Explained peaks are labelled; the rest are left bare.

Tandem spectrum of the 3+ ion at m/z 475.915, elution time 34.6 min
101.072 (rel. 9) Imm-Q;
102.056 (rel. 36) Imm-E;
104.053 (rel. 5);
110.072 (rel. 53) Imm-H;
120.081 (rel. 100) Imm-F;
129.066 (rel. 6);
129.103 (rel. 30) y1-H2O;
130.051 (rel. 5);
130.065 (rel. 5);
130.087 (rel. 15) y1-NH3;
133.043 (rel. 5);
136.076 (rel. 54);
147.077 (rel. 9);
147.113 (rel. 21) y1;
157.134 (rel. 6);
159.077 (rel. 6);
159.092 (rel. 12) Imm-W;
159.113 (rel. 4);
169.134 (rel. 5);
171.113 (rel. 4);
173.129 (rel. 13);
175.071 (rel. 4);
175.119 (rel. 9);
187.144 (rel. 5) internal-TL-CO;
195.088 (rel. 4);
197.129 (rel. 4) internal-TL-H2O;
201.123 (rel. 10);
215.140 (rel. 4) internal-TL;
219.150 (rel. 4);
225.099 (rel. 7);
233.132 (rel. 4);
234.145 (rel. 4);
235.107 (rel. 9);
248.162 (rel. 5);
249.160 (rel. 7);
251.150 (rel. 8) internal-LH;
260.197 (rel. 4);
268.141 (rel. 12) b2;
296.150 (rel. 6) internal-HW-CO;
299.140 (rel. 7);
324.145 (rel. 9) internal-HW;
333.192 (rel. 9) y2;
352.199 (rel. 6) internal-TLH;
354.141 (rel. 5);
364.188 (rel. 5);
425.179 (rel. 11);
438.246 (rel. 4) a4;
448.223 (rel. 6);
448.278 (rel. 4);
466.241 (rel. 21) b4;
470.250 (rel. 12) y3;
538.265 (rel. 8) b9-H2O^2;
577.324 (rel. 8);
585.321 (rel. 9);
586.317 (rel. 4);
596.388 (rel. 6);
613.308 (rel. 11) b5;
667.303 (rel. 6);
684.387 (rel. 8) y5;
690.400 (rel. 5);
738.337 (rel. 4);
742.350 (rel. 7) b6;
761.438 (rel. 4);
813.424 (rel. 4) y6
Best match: [-17.0265]-QRPTFETLHWK [very strong, 99%]
Calculated monoisotopic mass: 1424.7201 Da; Share of listed intensity explained: 59%; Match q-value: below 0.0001; Protein: Tyrosine-protein kinase FRK (Frk, Q922K9); Position in protein: 483-493; Taxon: Mus musculus; Precursor neutral mass: 1424.723 Da

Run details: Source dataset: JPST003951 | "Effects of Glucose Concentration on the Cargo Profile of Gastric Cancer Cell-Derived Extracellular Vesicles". Species of origin: Mus musculus. Experimental condition: strain: GAN-KP gastric cancer cells; material: extracellular vesicles from conditioned medium. Proteolysis was carried out with trypsin. For these measurements the instrument was Q Exactive.